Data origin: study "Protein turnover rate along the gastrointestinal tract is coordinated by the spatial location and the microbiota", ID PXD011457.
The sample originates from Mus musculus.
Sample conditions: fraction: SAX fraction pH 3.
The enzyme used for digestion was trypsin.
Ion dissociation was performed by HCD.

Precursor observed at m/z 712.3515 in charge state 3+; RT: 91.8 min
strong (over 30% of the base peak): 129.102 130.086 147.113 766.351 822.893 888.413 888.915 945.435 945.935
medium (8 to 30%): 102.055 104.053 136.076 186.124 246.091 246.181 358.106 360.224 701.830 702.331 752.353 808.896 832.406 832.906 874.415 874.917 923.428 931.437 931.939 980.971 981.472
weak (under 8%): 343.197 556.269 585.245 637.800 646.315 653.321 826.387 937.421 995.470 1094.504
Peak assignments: 147.113 [y1], 246.181 [y2], 360.224 [y3], 358.106 [b3], 585.245 [b5], 826.387 [b7], 556.269 [b9 2+], 637.800 [b10 2+], 701.830 [b11 2+], 766.351 [b12 2+], 822.893 [b13 2+], 888.413 [b14 2+], 945.435 [b15 2+], 129.102 [y1-H2O], 130.086 [y1-NH3], 343.197 [y3-NH3], 1094.504 [b9-NH3], 246.091 [MN internal], 102.055 [Imm-E], 104.053 [Imm-M], 136.076 [Imm-Y], 702.331 [b11 2+ 13C], 888.915 [b14 2+ 13C], 945.935 [b15 2+ 13C]
Top hit: [Gln->pyro-Glu]-QDMARQLREYQELMNVK (near certain, 99%)
Chemical formula: C90H147N27O29S2
Explained intensity: 76%
Cleavages seen: 11 of 16
Precursor neutral mass: 2134.033 Da